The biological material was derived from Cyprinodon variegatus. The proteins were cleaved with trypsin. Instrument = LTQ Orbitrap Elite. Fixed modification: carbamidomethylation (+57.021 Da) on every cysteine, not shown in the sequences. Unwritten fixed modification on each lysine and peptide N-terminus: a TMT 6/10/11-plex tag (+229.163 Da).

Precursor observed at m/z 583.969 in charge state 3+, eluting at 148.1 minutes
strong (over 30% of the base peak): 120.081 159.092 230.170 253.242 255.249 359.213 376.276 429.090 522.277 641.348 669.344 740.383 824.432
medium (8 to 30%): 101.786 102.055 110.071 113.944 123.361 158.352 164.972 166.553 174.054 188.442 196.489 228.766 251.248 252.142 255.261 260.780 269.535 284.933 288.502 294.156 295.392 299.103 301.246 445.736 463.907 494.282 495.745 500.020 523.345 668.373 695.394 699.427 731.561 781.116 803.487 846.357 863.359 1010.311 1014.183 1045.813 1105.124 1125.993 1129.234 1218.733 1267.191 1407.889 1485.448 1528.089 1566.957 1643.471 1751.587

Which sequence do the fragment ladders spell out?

Precursor (3+) at m/z 583.969: neutral mass 1748.885 Da.

Start at 19.018 (water plus a proton) and follow the y series from the C-terminus:
y1 376.276: +357.258 = K(+229.16)
y2 523.345: +147.069 = F
y4 695.394: +172.049 = a gap that could be D + G
y5 824.432: +129.038 = E
MH+ exceeds the last y ion by 925.46, corresponding to a gap, left open

Take a proton (1.007) as the start and read the b series from the N-terminus:
b1 359.213: +358.206 = E with the terminal +229.16
b2 522.277: +163.064 = Y
b3 669.344: +147.067 = F
b4 740.383: +71.039 = A

b 740.383 plus y 824.432 differs from the neutral mass plus two protons by 186.08 = W

So far the sequence reads EYFAWE[172.049]FK, with masses in place of the unread parts.

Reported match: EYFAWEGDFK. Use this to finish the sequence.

172.049: GD, 172.048 by calculation
The whole peptide comes to 1748.882 Da, against 1748.885 measured.

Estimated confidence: very high, 99%
Assignments: 102.055 [immonium E], 120.081 [immonium F], 159.092 [immonium W], 230.170 [tag ion], 359.213 [b1+], 376.276 [y1+], 494.282 [a2+], 522.277 [b2+], 523.345 [y2+], 641.348 [a3+], 669.344 [b3+], 695.394 [y4+], 740.383 [b4+], 824.432 [y5+]